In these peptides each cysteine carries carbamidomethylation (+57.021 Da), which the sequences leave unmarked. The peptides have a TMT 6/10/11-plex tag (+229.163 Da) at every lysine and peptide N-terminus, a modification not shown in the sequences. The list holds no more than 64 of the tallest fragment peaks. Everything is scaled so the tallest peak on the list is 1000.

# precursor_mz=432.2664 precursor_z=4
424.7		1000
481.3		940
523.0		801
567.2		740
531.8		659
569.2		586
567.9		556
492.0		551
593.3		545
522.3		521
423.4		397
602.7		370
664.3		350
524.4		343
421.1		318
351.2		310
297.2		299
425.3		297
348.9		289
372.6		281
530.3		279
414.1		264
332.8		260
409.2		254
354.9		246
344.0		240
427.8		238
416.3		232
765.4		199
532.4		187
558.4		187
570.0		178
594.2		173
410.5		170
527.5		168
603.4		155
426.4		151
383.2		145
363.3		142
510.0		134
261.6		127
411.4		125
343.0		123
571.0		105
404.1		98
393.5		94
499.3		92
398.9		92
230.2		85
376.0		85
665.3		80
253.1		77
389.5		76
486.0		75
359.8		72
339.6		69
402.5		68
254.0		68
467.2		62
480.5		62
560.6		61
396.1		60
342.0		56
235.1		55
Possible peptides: {"KNFLTAAIRPH": "secure"}
Share of listed intensity explained: 50%
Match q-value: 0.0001
Protein: Sterol-4-alpha-carboxylate 3-dehydrogenase, decarboxylating (Nsdhl, Q5PPL3)
Protein's organism: Rattus norvegicus
Measured neutral mass: 1725.036 Da
Order not fixed by the main ion series: K1-N2
Ion assignments:
253.1 → y2
409.2 → y3
522.3 → y4
593.3 → y5
297.2 → y5 2+
664.3 → y6
332.8 → y6 2+
765.4 → y7
383.2 → y7 2+
351.2 → b2 2+
424.7 → b3 2+
481.3 → b4 2+
531.8 → b5 2+
567.2 → b6 2+
602.7 → b7 2+
492.0 → b9 3+
524.4 → b10 3+
235.1 → y2-H2O
427.8 → p-H2O 4+
594.2 → y5 M+1
665.3 → y6 M+1

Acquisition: The material is from Rattus norvegicus. The sample: strain: Han Wistar (RjHan:WI); time: 12 weeks on diet; diet: CDAA and CSAA animals mixed in one TMT plex. Digestion enzyme: trypsin. Instrument: Orbitrap Fusion Lumos, CID. Expect fragment mass errors of up to 0.5 m/z.